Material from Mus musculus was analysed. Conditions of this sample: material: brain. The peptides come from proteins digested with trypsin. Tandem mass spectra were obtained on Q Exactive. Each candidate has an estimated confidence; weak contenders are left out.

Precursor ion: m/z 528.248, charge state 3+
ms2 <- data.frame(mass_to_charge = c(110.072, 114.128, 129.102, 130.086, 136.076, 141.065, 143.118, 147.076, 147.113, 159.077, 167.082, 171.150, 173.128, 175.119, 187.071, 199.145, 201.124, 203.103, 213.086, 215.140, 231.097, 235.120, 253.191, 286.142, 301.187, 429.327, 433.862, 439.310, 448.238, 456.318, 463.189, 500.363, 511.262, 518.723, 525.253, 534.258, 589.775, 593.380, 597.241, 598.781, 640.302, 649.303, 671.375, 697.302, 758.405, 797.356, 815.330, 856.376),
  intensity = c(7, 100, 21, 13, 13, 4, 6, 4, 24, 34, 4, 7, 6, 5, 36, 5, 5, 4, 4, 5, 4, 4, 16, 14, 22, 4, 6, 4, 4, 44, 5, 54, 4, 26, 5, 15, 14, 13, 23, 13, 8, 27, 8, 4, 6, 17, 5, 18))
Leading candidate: DAVTEGN[+0.9840]HSPVSSPGK [high]
PTMs: deamidation on N7; Calculated mass: 1581.7271 Da; Explained intensity: 39%; Bonds covered: 9 of 15; Source protein: A-kinase anchor protein SPHKAP (Sphkap, Q6NSW3); Order taken from the database: D1-A2, G6-N7, P10-S13, P14-G15
Assignments:
147.113,y1
301.187,y3
671.375,y7
758.405,y8
448.238,y9^2
534.258,y11^2
598.781,y12^2
649.303,y13^2
187.071,b2
286.142,b3
129.102,y1-H2O
130.086,y1-NH3
525.253,y11-H2O^2
589.775,y12-H2O^2
640.302,y13-H2O^2
159.077,a2
110.072,imm. H